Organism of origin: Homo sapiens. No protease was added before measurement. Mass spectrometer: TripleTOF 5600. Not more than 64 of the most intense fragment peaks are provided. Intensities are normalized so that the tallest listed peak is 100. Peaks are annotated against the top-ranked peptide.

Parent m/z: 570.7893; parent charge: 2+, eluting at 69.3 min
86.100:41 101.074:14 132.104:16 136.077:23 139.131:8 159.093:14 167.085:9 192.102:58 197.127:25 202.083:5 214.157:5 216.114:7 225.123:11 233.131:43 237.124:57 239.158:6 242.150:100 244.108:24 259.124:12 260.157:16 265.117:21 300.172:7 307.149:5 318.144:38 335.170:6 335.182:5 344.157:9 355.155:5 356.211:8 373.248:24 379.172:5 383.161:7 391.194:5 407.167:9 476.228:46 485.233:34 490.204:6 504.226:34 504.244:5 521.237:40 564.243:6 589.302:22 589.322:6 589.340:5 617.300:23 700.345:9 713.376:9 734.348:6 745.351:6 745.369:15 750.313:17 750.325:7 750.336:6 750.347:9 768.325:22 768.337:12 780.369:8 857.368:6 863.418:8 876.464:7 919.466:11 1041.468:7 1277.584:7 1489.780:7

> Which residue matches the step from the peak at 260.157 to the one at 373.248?
Measured gap 113.091 versus residue mass 113.084: a match to leucine or isoleucine (L/I).

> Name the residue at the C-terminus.
Leucine or isoleucine, written L/I.

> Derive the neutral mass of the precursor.
1139.564 Da, which is the difference m/z − 1.00728 multiplied by 2.

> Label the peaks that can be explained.
242.150 = y2-H2O, 237.124 = a2, 318.144 = int PYG, 504.226 = int PYGW, 373.248 = y3, 136.077 = Y immonium, 265.117 = b2, 260.157 = y2, 132.104 = y1, 745.369 = int PYGWLQ, 159.093 = W immonium, 768.337 = b6, 344.157 = b3-H2O, 863.418 = b7-H2O, 356.211 = y3-NH3, 750.325 = b6-H2O, 876.464 = y7, 564.243 = b5-H2O

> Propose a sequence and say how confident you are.
YTPYGWLQL
Posterior probability: 98%

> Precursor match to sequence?
The expected m/z is 570.7898, making the error -1.0 ppm.